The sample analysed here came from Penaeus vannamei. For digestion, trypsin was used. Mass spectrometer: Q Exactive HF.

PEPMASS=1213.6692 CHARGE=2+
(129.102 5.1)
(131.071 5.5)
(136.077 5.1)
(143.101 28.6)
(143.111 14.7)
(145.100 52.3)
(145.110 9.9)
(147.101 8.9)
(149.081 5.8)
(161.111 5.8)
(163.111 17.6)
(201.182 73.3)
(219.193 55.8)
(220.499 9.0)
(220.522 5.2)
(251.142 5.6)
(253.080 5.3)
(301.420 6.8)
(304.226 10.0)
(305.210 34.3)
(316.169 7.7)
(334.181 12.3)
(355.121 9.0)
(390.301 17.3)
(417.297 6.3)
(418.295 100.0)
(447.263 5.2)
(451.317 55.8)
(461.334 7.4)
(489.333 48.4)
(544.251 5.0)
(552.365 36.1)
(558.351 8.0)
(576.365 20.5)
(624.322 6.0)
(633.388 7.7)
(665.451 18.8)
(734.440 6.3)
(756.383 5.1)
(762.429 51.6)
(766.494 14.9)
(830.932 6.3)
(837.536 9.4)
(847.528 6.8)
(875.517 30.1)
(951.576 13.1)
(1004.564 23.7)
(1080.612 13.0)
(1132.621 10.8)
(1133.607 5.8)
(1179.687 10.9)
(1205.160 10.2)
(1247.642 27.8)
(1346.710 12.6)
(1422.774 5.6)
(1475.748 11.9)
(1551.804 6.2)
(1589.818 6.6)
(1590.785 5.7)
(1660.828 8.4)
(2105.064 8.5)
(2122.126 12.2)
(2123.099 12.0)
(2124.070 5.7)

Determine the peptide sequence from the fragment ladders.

Given a precursor m/z of 1213.6692 and a charge of 2+, the neutral mass equals 2425.324 Da.

Series: y; read from: C-terminus; start: water plus a proton (19.018):
y1 451.317: +432.299 = K(+304.21)
y2 552.365: +101.048 = T
y3 665.451: +113.086 = L/I
y4 766.494: +101.043 = T
y5 837.536: +71.042 = A
y6 951.576: +114.040 = N
y7 1080.612: +129.036 = E
y8 1179.687: +99.075 = V
y10 1422.774: +243.087 = perhaps D + Q, or E + N, or G + W (order unknown)
y11 1551.804: +129.030 = E
How far from the last y ion to MH+? 874.53 = an unread stretch

Series: b; read from: N-terminus; start: a proton (1.007):
b1 418.295: +417.288 = L/I with the terminal +304.21
b2 489.333: +71.038 = A
b3 576.365: +87.032 = S
b4 633.388: +57.023 = G
b5 762.429: +129.041 = E
b6 875.517: +113.088 = L/I
b7 1004.564: +129.047 = E
b8 1132.621: +128.057 = Q
b9 1247.642: +115.021 = D
b10 1346.710: +99.068 = V
b11 1475.748: +129.038 = E
b13 1660.828: +185.080 = perhaps A + N, or G + Q (order unknown)

Record: peptide [iTRAQ8plex]-LASGEIEQDVENATLTK[iTRAQ8plex], matched; mass 2425.316 Da, calculated. The ladders do not distinguish L from I.

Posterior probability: 0.99
Peaks accounted for:
305.210	cleaved tag
390.301	a_1
418.295	b_1
451.317	y_1
461.334	a_2
489.333	b_2
552.365	y_2
558.351	b_3-H2O
576.365	b_3
633.388	b_4
665.451	y_3
762.429	b_5
766.494	y_4
837.536	y_5
875.517	b_6
951.576	y_6
1004.564	b_7
1080.612	y_7
1132.621	b_8
1179.687	y_8
1205.160	parent-NH3++
1247.642	b_9
1346.710	b_10
1422.774	y_10
1475.748	b_11
1551.804	y_11
1660.828	b_13